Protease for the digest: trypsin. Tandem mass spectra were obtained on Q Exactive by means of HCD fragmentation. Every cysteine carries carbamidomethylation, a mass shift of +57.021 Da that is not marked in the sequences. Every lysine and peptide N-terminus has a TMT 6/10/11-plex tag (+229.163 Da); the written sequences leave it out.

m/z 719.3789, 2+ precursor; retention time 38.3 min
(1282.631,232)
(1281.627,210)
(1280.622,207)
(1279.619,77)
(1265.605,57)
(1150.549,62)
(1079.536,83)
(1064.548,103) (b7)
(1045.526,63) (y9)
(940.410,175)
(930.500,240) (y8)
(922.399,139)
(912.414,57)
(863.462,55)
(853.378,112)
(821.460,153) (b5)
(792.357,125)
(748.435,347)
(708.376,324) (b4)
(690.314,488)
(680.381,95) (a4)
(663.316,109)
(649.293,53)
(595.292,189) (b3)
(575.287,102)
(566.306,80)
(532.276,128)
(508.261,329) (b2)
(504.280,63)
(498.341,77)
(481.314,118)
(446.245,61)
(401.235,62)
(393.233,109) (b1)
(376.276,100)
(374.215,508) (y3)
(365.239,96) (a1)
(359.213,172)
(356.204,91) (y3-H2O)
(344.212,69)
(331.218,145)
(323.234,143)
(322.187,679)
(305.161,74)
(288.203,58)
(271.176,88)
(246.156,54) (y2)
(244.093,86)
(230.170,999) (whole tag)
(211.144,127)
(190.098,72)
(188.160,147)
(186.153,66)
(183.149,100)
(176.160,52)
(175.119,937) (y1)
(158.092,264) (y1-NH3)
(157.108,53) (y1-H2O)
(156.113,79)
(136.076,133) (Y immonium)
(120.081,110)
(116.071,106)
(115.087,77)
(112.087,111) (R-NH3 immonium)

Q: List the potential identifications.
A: YDSLIQDQAR, probability 0.95
Further peaks fit a co-eluting peptide: ESEDYSPLIR (2+), giving 288.20 -> y2, 446.25 -> b2, 498.34 -> y4, 575.29 -> b3, 690.31 -> b4, 748.44 -> y6, 853.38 -> b5, 863.46 -> y7, 940.41 -> b6, 1079.54 -> y9, 1150.55 -> b8